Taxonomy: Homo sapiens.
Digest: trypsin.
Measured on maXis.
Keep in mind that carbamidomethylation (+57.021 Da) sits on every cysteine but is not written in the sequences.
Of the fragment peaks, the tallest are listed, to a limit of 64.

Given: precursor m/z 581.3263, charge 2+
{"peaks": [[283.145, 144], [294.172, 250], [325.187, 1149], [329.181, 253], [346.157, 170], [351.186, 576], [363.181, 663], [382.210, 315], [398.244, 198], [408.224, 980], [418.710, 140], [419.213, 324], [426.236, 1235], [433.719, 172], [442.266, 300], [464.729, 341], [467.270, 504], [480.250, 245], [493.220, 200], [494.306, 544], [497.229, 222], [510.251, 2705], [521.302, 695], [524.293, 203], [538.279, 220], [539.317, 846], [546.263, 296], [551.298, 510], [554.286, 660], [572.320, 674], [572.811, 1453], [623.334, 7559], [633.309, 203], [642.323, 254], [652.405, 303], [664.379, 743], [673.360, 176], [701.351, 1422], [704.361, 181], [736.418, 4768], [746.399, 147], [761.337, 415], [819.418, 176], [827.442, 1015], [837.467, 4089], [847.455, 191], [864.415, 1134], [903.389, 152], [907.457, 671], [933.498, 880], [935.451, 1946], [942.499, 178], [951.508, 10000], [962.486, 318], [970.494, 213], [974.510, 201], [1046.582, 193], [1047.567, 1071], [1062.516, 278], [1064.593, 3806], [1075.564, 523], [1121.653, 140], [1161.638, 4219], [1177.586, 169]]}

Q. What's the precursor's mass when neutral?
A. By the relation M = (m/z − 1.00728) × 2, M is 1160.638 Da.

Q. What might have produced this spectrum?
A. {"PLNTIIFMGR": "99%"}

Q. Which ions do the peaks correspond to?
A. 325.187 = b3 | 329.181 = internal LNT | 346.157 = y3-17 | 363.181 = y3 | 408.224 = b4-18 | 426.236 = b4 | 442.266 = internal LNTI | 493.220 = y4-17 | 510.251 = y4 | 539.317 = b5 | 572.320 = prec-18^2 | 572.811 = prec-17^2 | 623.334 = y5 | 652.405 = b6 | 736.418 = y6 | 837.467 = y7 | 933.498 = y8-18 | 951.508 = y8 | 1046.582 = y9-18 | 1047.567 = y9-17 | 1064.593 = y9 | 1161.638 = prec

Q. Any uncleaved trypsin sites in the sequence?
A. None present.

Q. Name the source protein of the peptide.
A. Antithrombin-III (SERPINC1, P01008), residues 448 to 457.

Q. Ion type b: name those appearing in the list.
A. b3, b4, b5 and b6.